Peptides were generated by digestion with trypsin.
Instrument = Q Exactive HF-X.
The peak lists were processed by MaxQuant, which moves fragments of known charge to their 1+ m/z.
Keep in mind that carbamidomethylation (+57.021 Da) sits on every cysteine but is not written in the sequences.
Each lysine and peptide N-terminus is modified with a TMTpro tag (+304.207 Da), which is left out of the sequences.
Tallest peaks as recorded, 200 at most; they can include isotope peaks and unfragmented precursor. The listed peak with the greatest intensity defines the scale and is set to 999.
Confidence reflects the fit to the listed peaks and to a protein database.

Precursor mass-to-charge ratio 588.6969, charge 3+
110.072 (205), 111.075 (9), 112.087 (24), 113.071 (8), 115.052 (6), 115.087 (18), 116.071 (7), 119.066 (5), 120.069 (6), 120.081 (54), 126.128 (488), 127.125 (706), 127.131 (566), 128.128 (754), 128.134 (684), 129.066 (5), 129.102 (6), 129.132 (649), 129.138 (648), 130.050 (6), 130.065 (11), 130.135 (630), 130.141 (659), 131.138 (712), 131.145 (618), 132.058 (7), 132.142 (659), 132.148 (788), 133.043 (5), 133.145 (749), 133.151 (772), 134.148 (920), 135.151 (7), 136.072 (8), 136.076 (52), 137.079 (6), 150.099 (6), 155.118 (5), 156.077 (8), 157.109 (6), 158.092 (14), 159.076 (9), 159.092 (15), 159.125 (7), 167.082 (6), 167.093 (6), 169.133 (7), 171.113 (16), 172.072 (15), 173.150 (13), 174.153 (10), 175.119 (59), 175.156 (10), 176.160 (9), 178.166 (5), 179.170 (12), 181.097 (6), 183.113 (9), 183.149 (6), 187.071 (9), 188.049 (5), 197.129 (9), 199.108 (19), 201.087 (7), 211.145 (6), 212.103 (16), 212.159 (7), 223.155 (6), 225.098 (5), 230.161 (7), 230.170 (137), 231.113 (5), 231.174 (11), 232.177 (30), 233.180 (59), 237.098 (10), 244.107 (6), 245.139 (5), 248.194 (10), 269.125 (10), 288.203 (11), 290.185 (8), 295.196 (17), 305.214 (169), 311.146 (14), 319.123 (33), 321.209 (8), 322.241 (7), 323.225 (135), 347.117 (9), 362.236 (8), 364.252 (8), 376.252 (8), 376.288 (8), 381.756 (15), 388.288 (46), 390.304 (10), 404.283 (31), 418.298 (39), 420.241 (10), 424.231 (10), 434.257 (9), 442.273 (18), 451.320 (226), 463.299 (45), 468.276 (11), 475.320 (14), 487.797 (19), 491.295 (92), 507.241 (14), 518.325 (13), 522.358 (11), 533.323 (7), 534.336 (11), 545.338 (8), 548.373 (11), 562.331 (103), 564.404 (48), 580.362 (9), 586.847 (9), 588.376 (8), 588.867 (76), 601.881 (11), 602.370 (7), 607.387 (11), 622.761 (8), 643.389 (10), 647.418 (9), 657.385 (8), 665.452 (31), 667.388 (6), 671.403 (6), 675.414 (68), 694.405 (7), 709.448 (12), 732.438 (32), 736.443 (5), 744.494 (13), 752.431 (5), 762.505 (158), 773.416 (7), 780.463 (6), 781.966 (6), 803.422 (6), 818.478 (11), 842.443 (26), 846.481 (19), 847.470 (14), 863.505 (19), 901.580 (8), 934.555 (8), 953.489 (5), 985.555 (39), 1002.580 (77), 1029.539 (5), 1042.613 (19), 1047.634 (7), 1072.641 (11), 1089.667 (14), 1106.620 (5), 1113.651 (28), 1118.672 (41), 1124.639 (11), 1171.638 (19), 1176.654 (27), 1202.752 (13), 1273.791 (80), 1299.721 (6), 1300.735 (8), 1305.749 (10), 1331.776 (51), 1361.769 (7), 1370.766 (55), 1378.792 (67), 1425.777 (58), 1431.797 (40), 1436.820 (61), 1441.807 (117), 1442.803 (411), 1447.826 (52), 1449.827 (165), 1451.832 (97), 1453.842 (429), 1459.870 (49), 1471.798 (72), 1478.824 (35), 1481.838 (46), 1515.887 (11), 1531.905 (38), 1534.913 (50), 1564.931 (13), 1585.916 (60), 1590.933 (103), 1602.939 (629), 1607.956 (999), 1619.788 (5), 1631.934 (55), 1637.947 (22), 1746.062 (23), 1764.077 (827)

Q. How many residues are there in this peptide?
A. Residues: 10.

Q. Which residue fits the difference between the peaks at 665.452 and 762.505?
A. A residue mass of 97.053, that of proline (P), matches the observed gap of 97.053.

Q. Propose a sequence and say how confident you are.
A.
1) WALGNRPTLK (confident)

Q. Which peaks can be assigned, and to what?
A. 451.320 y1 | 564.404 y2 | 665.452 y3 | 762.505 y4 | 381.756 y4++ | 1089.667 y7 | 545.338 y7++ | 1202.752 y8 | 601.881 y8++ | 1273.791 y9 | 491.295 b1 | 562.331 b2 | 675.414 b3 | 732.438 b4 | 846.481 b5 | 1002.580 b6 | 657.385 b9++ | 744.494 y4-H2O | 901.580 y5-NH3 | 1072.641 y7-NH3 | 985.555 b6-NH3 | 463.299 a1 | 534.336 a2 | 647.418 a3 | 1764.077 p | 112.087 immonium R-NH3 | 159.092 immonium W | 305.214 cleaved tag | 126.128 tag reporter | 127.125 tag reporter | 127.131 tag reporter | 128.128 tag reporter | 128.134 tag reporter | 129.132 tag reporter | 129.138 tag reporter | 130.135 tag reporter | 130.141 tag reporter | 131.138 tag reporter | 131.145 tag reporter | 132.142 tag reporter | 132.148 tag reporter | 133.145 tag reporter | 133.151 tag reporter | 134.148 tag reporter | 135.151 tag reporter

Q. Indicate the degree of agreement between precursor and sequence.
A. Expected m/z 588.6974; deviation -0.8 ppm.

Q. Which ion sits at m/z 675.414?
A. For m/z 675.414, the assignment is b3: the first 3 residues (WAL), charge 1+.

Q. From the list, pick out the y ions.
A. y1, y2, y3, y4, y7, y8 and y9.